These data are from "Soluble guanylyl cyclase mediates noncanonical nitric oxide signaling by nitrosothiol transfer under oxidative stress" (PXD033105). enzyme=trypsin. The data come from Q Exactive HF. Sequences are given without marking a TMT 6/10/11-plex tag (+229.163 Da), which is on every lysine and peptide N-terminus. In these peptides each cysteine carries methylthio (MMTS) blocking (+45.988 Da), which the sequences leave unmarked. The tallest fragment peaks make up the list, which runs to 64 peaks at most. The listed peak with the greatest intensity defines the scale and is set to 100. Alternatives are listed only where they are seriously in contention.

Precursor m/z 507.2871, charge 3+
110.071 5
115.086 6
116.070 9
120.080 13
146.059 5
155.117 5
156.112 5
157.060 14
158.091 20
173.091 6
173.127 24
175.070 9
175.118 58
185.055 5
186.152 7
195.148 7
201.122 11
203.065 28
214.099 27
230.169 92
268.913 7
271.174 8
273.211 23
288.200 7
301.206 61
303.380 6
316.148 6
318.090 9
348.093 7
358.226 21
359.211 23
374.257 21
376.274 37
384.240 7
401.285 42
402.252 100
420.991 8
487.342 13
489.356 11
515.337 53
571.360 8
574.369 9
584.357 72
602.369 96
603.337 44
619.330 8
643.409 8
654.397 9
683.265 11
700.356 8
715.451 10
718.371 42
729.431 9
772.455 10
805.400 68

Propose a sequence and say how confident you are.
{"ATISLSDSDLLR": "99%"}

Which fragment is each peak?
m/z 158.091: y1-NH3+
m/z 173.127: internal-IS-CO
m/z 175.070: internal-SD-CO
m/z 175.118: y1+
m/z 185.055: internal-SD-H2O
m/z 201.122: internal-IS
m/z 203.065: internal-SD
m/z 230.169: tag ion
m/z 271.174: y2-NH3+
m/z 273.211: a1+
m/z 288.200: y2+
m/z 301.206: b1+
m/z 316.148: internal-LSD
m/z 318.090: internal-DSD
m/z 374.257: a2+
m/z 384.240: b2-H2O+
m/z 401.285: y3+
m/z 402.252: b2+
m/z 487.342: a3+
m/z 515.337: b3+
m/z 584.357: b4-H2O+
m/z 602.369: b4+
m/z 603.337: y5+
m/z 700.356: y6-H2O+
m/z 715.451: b5+
m/z 718.371: y6+
m/z 805.400: y7+

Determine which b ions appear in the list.
b1, b2, b3, b4 and b5.

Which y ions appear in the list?
y1, y2, y3, y5, y6 and y7.

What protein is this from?
ATP-dependent RNA helicase DHX30 (Dhx30, Q99PU8, Mus musculus), residues 1139 to 1150; it is shared, with other genes numbering 1.